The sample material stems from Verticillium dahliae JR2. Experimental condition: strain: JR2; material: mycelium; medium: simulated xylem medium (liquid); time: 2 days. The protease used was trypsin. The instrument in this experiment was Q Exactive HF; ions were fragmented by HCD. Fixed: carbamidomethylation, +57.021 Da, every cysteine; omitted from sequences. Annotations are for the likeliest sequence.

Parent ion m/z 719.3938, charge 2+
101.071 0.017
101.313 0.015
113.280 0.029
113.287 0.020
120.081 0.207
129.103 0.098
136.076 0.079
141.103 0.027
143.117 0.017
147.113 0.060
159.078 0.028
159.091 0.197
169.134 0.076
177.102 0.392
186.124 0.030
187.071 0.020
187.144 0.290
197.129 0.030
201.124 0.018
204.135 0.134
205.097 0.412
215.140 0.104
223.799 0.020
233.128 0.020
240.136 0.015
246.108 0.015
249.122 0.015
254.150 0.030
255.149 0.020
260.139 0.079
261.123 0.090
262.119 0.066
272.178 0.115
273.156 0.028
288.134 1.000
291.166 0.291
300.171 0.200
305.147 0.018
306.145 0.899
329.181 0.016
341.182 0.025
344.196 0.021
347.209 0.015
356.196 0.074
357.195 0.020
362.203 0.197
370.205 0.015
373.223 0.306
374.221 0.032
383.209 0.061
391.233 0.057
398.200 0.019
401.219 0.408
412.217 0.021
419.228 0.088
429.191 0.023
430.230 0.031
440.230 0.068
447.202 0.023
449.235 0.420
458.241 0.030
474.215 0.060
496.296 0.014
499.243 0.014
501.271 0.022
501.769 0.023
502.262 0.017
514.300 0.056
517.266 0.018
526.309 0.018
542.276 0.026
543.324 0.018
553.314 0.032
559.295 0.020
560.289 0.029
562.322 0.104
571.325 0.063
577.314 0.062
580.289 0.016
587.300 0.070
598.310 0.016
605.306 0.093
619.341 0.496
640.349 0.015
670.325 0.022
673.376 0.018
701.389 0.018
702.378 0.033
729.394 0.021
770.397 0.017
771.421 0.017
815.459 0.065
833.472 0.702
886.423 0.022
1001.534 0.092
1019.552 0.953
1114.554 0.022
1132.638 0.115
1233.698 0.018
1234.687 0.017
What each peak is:
- 147.113: y1+
- 204.135: y2+
- 291.166: y3+
- 362.203: y4+
- 449.235: y5+
- 562.322: y6+
- 619.341: y7+
- 833.472: y9+
- 1019.552: y10+
- 1132.638: y11+
- 205.097: b2+
- 306.145: b3+
- 419.228: b4+
- 605.306: b5+
- 129.103: y1-H2O+
- 186.124: y2-H2O+
- 273.156: y3-H2O+
- 344.196: y4-H2O+
- 702.378: y8-H2O+
- 815.459: y9-H2O+
- 1001.534: y10-H2O+
- 501.271: y10-H2O++
- 501.769: y10-NH3++
- 288.134: b3-H2O+
- 401.219: b4-H2O+
- 587.300: b5-H2O+
- 177.102: a2+
- 391.233: a4+
- 577.314: a5+
- 159.078: int. TG
- 187.144: int. TI-CO
- 197.129: int. TI-H2O
- 201.124: int. LS
- 215.140: int. TI
- 246.108: int. SAS
- 249.122: int. FT
- 300.171: int. IW
- 329.181: int. GLSA
- 458.241: int. WLTG
- 514.300: int. TIWL
- 120.081: imm F
- 159.091: imm W
Peptide call: GFTIWLTGLSASGK, near certain
Molecular formula: C67H104N16O19; Monoisotopic mass: 1436.7664 Da; Matched intensity: 81%; Cleavages seen: 11 of 13; Protein match: Adenylyl-sulfate kinase (BJF96_g7564, A0A2J8BWN4); Protein positions: 24-37; Organism: Verticillium dahliae; Measured neutral mass: 1436.773 Da